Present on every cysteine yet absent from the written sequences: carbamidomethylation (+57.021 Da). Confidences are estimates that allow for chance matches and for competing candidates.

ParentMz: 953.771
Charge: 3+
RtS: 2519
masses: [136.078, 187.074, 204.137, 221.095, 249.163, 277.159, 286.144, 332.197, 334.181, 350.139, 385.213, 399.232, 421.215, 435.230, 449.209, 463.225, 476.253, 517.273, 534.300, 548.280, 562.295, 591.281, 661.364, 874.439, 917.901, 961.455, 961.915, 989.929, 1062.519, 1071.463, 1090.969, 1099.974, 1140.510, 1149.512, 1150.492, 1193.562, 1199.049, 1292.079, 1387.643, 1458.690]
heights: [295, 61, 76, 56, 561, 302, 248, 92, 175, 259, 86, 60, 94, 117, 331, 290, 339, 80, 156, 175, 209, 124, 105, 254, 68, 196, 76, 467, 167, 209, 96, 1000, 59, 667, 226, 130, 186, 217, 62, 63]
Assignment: IYGEVVGYGSTCDAGHMTSPSVDGSGAGK - very high
PTMs: only the fixed ones
Formula: C119H183N33O45S2
Theoretical neutral mass: 2858.2487 Da
Share of listed intensity explained: 89%
Bond coverage: 17 of 28
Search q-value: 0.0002
Source protein: 3-oxoacyl-[acyl-carrier-protein] synthase 2 (fabF, A0A2R7ZZI3)
Organism: Carnobacterium divergens
Measured neutral mass: 2858.291 Da
Peak annotations:
136.078  imm. Y
187.074  internal GE
204.137  y2
221.095  internal YG
249.163  a2
277.159  b2
286.144  internal GEV
332.197  y4
334.181  b3
350.139  internal YGE
385.213  internal GEVV
435.230  a4
449.209  internal YGEV
463.225  b4
476.253  y6
534.300  a5
562.295  b5
591.281  y7
661.364  b6
874.439  y10
917.901  y19++
989.929  y21++
1062.519  y12
1071.463  y22++
1090.969  y23-H2O++
1099.974  y23++
1140.510  y24-H2O++
1149.512  y24++
1193.562  y13
1199.049  y25++
1292.079  y27++
1387.643  y15
1458.690  y16

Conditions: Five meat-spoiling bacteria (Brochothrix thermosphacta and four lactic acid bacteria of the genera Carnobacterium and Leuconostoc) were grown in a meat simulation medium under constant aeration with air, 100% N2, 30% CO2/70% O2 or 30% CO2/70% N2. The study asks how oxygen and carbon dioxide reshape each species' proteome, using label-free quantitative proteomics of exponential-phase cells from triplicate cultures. Experimental condition: material: bacterial cells; medium: meat simulation medium; time: exponential growth phase. The protease used was trypsin. Mass spectrometer: Q Exactive HF-X. Fragmentation method: HCD.